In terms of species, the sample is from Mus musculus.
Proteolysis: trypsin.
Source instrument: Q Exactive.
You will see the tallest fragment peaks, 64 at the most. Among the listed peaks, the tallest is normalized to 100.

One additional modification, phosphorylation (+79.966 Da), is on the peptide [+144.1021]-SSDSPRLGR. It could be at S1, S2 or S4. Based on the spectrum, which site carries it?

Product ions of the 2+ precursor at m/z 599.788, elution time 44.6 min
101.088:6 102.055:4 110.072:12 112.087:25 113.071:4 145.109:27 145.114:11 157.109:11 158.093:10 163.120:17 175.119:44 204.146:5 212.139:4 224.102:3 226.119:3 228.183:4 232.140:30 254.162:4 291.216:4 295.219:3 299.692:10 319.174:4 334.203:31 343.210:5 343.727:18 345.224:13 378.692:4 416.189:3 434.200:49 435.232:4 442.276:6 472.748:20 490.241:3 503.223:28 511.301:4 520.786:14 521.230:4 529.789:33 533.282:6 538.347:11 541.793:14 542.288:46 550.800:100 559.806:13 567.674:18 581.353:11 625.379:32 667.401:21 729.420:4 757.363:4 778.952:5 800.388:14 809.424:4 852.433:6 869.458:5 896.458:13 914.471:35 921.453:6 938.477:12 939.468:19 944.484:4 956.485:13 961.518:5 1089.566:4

There is a fit between b2 at 319.174 and b3 at 434.200 and S4, and none between b2 at 319.174 and b3 at 434.200 and S2. The fragment evidence, b2 at 319.174 and b3 at 434.200, agrees with S4 but not with S1. The modification resides on S4; written in full, [+144.1021]-SSDS[+79.9663]PRLGR.

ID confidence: 99%
Explained peaks: 112.087 (imm R-NH3), 145.109 (whole tag), 157.109 (y1-H2O), 158.093 (y1-NH3), 175.119 (y1), 204.146 (a1), 232.140 (b1), 254.162 (internal PR), 299.692 (y5++), 319.174 (b2), 334.203 (y6-H3PO4++), 345.224 (y3), 378.692 (b6-H3PO4++), 416.189 (b3-H2O), 434.200 (b3), 435.232 (b7-H3PO4++), 503.223 (b4-H3PO4), 550.800 (precursor-H3PO4++), 581.353 (y5-NH3), 667.401 (y6-H3PO4), 869.458 (b7-H3PO4)